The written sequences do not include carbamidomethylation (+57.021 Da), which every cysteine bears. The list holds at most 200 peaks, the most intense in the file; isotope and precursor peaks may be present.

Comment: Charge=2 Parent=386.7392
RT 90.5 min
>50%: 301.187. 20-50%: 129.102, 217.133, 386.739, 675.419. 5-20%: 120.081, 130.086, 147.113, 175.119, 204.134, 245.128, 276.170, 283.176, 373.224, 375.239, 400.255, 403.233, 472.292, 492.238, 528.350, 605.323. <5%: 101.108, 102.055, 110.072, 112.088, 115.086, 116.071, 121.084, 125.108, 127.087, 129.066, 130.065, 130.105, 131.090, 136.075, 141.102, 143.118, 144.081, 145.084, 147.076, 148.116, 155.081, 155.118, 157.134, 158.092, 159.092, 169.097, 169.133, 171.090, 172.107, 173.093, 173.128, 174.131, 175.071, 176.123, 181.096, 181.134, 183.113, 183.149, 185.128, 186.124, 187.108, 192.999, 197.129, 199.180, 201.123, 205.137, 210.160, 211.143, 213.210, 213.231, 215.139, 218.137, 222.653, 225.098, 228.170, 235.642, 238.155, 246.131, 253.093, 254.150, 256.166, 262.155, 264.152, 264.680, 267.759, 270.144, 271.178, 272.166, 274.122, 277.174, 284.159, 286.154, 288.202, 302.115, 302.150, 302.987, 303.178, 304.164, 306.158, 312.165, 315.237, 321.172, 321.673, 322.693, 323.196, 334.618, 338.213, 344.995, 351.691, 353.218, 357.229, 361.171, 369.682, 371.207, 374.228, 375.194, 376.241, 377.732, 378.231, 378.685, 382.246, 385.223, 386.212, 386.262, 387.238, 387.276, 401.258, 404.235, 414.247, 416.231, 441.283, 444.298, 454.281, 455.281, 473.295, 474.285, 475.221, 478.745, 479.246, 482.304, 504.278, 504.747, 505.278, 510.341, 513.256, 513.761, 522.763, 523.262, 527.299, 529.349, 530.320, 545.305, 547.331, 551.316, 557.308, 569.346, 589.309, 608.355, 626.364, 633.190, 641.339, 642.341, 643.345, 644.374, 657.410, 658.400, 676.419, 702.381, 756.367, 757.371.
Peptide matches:
#1 PFKVPGK - almost certain, 99%
Monoisotopic mass: 771.4643 Da | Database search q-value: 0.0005 | Residues whose order the peaks leave open: none
Fragment matches: immonium K (101.108); immonium F (120.081); immonium F 13C (121.084); internal PG-28 (127.087); y_1-18 (129.102); y_1-17 (130.086); y_1-18 13C (130.105); y_1-17 13C (131.090); y_1 (147.113); y_1 13C (148.116); internal PG (155.081); internal VP-28 (169.133); y_2-18 (186.124); y_2-17 (187.108); internal VP (197.129); y_2 (204.134); y_2 13C (205.137); a_2 (217.133); a_2 13C (218.137); internal KV (228.170); b_2 (245.128); b_2 13C (246.131); internal VPG (254.150); y_5-17^2+ (256.166); y_5^2+ (264.680); b_5-18^2+ (276.170); y_3-18 (283.176); y_3-17 (284.159); y_3 (301.187); y_6^2+ (338.213); b_3 (373.224); b_3 13C (374.228); internal FKV (375.239); internal FKV 13C (376.241); parent-18^2+ (377.732); parent-18^2+ 13C (378.231); y_4-18 (382.246); parent^2+ (386.739); parent^2+ 13C (387.238); y_4 (400.255); y_4 13C (401.258); a_4 (444.298); b_4-18 (454.281); b_4-18 13C (455.281); b_4 (472.292); b_4 13C (473.295); y_5 (528.350); y_5 13C (529.349); b_5 (569.346); b_6-18 (608.355); b_6 (626.364); y_6 (675.419); y_6 13C (676.419)

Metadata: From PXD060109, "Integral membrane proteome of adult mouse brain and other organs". Species of origin: Mus musculus. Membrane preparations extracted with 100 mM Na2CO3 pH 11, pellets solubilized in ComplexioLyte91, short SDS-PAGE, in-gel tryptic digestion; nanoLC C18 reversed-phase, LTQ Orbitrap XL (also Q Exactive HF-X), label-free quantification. The protease here was trypsin.